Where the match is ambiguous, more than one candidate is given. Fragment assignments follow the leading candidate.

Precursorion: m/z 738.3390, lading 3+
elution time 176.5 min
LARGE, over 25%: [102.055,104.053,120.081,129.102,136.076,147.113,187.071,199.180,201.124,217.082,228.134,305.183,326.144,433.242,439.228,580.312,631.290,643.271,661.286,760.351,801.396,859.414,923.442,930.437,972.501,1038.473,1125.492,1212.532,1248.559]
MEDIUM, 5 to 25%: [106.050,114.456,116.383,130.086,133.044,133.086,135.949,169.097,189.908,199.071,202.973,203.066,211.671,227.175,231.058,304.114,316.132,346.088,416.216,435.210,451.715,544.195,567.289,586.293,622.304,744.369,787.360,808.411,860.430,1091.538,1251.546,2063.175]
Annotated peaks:
| m/z | ion |
|---|---|
| 147.11 | y1 |
| 305.18 | y3 |
| 433.24 | y4 |
| 580.31 | y5 |
| 808.41 | y7 |
| 923.44 | y8 |
| 1038.47 | y9 |
| 1125.49 | y10 |
| 1212.53 | y11 |
| 316.13 | b3 |
| 631.29 | b6 |
| 744.37 | b7 |
| 801.40 | b8 |
| 930.44 | b9 |
| 129.10 | y1-H2O |
| 130.09 | y1-NH3 |
| 201.12 | y2-NH3 |
| 416.22 | y4-NH3 |
| 169.10 | int PA |
| 187.07 | int GE |
| 203.07 | int SD |
| 346.09 | int DDD |
| 102.06 | immonium E |
| 104.05 | immonium M |
| 120.08 | immonium F |
Assignment: SPMFPALGEASSDDDLFQSAK (firm)
Precursor neutral mass: 2211.995 Da

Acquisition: The analysed material came from Homo sapiens. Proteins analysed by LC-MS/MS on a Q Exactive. Experimental condition: method: Q Exactive, LC-MS/MS. enzyme=trypsin. MS/MS fragmentation: HCD.